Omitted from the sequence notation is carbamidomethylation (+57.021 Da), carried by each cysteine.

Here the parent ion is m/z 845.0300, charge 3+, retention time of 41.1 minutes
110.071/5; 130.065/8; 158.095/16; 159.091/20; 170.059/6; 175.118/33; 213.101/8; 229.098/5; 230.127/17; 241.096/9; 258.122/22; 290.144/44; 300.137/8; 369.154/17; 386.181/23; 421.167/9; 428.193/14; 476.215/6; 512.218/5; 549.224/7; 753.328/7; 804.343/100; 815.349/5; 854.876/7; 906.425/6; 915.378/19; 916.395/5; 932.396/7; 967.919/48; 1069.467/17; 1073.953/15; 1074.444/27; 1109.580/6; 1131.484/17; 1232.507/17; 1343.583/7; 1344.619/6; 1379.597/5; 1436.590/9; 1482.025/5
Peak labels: 175.118 is y1 +R | 290.144 is y2 +D | 549.224 is y5 +SGD | 804.343 is y8 +PAS | 932.396 is y9 +Q | 1069.467 is y10 +H | 1232.507 is y11 +Y | 1379.597 is y12 +F | 1436.590 is y13 +G | 967.919 is y18^2 | 1073.953 is y20^2 +PD | 258.122 is b2 +WA | 386.181 is b3 +Q | 158.095 is y1-NH3 | 915.378 is y9-NH3 | 369.154 is b3-NH3 | 230.127 is a2 | 229.098 is int PM | 300.137 is int PMA | 428.193 is int PMAQ | 512.218 is int PDPMA | 110.071 is imm H | 159.091 is imm W
Likeliest peptide: WAQPDPMAQAGFYHQPASSGDDR selected as M+1
Confidence: good, 90%
Modifications: none
Elemental formula: C110H154N32O36S
Taxon: Homo sapiens
Residues whose order the peaks leave open: W1-A2, P4-D5, P6-A10, P16-S18, S19-D21

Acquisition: Sample organism: Homo sapiens. Protease: trypsin. Acquired with HCD fragmentation.